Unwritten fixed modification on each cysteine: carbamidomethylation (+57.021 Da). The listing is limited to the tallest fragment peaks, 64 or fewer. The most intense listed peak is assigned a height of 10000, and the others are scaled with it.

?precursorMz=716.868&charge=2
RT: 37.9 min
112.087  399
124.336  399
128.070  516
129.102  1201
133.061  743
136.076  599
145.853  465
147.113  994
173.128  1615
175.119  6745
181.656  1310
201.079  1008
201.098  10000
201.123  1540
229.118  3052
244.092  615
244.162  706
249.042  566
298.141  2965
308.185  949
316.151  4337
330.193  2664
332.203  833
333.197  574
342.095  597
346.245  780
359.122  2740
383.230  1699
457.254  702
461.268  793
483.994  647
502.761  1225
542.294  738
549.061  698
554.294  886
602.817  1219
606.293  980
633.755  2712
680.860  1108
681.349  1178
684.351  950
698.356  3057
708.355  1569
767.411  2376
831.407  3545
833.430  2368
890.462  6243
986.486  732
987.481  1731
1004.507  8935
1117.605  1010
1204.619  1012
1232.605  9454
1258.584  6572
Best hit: LDSINGGSVEDAKK [99%]
Mods: none | Calculated mass: 1431.7205 Da | Intensity explained: 37% | Bond coverage: 8 of 13 | Measured neutral mass: 1431.721 Da
Ions assigned:
1004.507  y(10)+
890.462  y(9)+
316.151  b(3)+
229.118  b(2)+
298.141  b(3)-H2O+
833.430  y(8)+
987.481  y(10)-NH3+
708.355  parent-NH3++
201.123  a(2)+
502.761  y(10)++
602.817  y(12)++
129.102  y(1)-H2O+
1204.619  y(12)+
1117.605  y(11)+
147.113  y(1)+
461.268  y(4)+
346.245  y(3)+
986.486  y(10)-H2O+

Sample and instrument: This sample is of Mycobacterium tuberculosis H37Rv origin. Enzyme: trypsin. Mass spectrometer used: Orbitrap Eclipse.